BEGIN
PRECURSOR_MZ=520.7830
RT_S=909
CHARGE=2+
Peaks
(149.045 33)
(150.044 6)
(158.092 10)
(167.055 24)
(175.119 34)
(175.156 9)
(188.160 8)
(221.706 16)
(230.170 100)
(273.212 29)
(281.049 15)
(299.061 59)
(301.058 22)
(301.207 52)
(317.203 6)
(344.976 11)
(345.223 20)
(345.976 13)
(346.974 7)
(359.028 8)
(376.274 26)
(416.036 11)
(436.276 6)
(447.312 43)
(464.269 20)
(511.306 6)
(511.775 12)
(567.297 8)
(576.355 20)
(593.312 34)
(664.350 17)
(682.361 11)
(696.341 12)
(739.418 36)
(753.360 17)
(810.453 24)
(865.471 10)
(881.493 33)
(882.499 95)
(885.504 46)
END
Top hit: [TMT6plex]-SSYEGLR
Assignment confidence: 90%
Formula: C42[13C]4H74N11[15N]O15; Calculated monoisotopic mass: 1039.5501 Da; Precursor error: +1.3 ppm; Bond coverage: 5 of 6; Protein match: GNAT family N-acetyltransferase (DQK91_09625, A0A6P1ZK38); Location: 2-8; Taxon: Oceanidesulfovibrio marinus
Fragment matches: 158.092 is y1-17; 175.119 is y1; 230.170 is intact tag; 317.203 is b1; 345.223 is y3; 511.775 is prec-18^2+; 567.297 is b3; 696.341 is b4; 753.360 is b5

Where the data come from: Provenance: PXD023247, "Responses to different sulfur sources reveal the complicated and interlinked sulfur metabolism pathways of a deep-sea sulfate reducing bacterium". Taxon: Oceanidesulfovibrio marinus. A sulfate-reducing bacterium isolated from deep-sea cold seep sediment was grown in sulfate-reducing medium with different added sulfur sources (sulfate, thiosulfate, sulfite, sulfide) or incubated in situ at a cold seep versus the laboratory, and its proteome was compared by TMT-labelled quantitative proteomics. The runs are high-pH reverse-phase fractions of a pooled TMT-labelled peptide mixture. Sample details: run type: fraction series; strain: CS1; material: cells. Protease for the digest: trypsin. Note that the data were acquired on Q Exactive Plus with HCD fragmentation.